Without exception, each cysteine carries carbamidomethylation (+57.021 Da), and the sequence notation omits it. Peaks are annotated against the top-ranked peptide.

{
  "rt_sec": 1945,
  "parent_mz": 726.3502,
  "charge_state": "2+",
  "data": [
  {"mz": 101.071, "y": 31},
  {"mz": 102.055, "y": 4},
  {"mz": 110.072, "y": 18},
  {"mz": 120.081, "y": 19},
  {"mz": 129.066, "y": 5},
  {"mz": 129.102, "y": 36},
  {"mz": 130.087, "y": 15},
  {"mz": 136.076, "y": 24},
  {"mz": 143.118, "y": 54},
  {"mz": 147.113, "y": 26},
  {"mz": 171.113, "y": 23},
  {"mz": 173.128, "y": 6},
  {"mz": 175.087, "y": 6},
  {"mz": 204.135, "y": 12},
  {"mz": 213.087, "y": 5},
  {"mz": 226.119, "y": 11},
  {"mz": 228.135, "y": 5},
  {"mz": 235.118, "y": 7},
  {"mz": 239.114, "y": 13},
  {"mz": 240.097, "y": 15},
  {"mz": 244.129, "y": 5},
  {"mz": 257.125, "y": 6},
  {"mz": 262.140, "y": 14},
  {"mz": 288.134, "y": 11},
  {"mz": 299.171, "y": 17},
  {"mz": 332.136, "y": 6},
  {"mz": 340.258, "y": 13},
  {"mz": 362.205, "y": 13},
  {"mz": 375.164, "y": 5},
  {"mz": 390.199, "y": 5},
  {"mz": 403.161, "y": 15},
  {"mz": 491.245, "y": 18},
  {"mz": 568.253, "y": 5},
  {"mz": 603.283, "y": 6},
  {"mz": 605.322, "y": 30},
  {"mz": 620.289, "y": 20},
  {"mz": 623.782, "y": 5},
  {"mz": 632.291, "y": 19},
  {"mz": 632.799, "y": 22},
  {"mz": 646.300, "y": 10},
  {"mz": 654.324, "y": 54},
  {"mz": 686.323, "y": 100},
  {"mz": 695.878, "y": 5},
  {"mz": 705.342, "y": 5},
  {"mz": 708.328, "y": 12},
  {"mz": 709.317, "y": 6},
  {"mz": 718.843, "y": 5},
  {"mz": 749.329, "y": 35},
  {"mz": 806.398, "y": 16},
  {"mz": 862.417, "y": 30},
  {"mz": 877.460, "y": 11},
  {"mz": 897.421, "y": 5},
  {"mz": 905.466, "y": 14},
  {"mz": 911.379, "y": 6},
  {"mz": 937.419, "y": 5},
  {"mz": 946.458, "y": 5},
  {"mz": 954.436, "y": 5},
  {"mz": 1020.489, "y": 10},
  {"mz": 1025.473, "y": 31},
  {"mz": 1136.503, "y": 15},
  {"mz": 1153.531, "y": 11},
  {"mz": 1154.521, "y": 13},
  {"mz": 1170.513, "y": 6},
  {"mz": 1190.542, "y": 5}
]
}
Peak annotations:
y1 +K 147.113
y2 +N(deam) 262.140
y3 +Q 390.199
y4 +T 491.245
y5 +E 620.289
y6 +E 749.329
y6^2 375.164
y7 +L 862.417
y8 +Y 1025.473
y9 +Q 1153.531
b2 +AV 171.113
b3 +Q 299.171
y1-18 129.102
y1-17 130.087
y2-18 244.129
y9-17 1136.503
y10-18^2 632.291
a2 143.118
imm Q 101.071
imm E 102.055
imm Y 136.076
y10-18^2 iso1 632.799
Likeliest peptide: AVQQYLEETQN(deam)K - 0.85
Mods: deamidation on N11
Chemical formula: C62H98N16O24
Theoretical neutral mass: 1450.6940 Da
Cleavages seen: 10 of 11

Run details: Species sampled: Homo sapiens. The sample: method: Q Exactive, LC-MS/MS. For digestion, trypsin was used. Fragmentation type: HCD.